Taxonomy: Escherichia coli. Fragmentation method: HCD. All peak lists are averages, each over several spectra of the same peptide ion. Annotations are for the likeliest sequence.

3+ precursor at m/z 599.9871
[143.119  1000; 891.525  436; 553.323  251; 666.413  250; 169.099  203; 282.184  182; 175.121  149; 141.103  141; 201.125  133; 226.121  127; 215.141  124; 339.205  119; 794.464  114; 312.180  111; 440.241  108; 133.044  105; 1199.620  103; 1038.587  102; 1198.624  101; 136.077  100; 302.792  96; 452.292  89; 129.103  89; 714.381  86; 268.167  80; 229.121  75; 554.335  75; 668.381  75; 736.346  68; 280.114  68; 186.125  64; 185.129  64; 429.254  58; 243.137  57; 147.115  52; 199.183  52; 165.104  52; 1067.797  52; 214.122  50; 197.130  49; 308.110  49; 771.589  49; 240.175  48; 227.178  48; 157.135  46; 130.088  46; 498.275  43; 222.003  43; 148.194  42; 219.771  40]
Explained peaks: 175.12 y1 | 312.18 y2 | 440.24 y3 | 553.32 y4 | 666.41 y5 | 794.46 y6 | 891.53 y7 | 1038.59 y8 | 1198.62 y9 | 282.18 int(PAL) | 339.21 int(PQI) | 429.25 int(PALF) | 452.29 int(PQIL) | 736.35 int(PALFC(cam)F) | 133.04 Imm-C(cam) | 554.34 y4 M+1 | 1199.62 y9 M+1
Suggested sequence: (cm)-LPALFC(cam)FPQILQHR (prob. 0.99)
PTMs: carboxymethylation on the N-terminus and carbamidomethylation on C6; Matched intensity: 42%; From protein: Biosynthetic arginine decarboxylase (speA, P21170); Location: 86-99; Taxon: Escherichia coli